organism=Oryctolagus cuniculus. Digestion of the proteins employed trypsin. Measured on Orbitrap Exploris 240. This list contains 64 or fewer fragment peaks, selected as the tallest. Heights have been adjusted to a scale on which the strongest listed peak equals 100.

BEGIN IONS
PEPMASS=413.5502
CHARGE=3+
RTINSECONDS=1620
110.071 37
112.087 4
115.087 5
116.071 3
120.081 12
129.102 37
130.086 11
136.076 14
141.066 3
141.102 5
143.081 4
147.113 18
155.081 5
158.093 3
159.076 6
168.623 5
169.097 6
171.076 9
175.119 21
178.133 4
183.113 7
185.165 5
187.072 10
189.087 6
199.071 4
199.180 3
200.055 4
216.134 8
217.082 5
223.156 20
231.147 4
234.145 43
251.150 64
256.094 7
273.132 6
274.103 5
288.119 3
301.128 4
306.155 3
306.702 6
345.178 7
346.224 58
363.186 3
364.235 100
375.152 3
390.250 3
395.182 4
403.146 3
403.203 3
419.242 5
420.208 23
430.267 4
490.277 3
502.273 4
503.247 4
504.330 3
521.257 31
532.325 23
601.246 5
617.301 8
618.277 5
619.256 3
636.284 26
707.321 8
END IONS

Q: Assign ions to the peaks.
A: 364.235: b3; 251.150: b2; 346.224: b3-H2O; 234.145: y2; 129.102: y1-H2O; 110.071: immonium H; 521.257: y5; 636.284: y6; 532.325: b5; 420.208: y4; 223.156: a2; 147.113: y1; 130.086: y1-NH3; 187.072: internal-AN[+0.9840]; 216.134: y2-H2O; 707.321: y7; 256.094: internal-N[+0.9840]TG-H2O; 345.178: y3-H2O; 189.087: internal-N[+0.9840]T-CO; 169.097: internal-PA; 159.076: internal-TG; 115.087: internal-AA-CO; 217.082: internal-N[+0.9840]T; 618.277: y6-H2O; 141.102: internal-PA-CO; 274.103: internal-N[+0.9840]TG; 231.147: b4++; 143.081: internal-AA; 199.071: internal-N[+0.9840]T-H2O; 288.119: internal-AN[+0.9840]T; 375.152: internal-TGES; 619.256: y6-NH3; 363.186: y3; 141.066: internal-TG-H2O; 504.330: a5; 403.146: internal-N[+0.9840]TGE

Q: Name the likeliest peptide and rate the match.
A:
1. HLIPAAN[+0.9840]TGESK (secure)

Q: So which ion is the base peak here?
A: Ion b3 is the peak at m/z 364.235: the first 3 residues (HLI), charge 1+.

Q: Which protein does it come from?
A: 14-3-3 protein epsilon (YWHAE, A0A5F9DHA9), residues 288 to 299.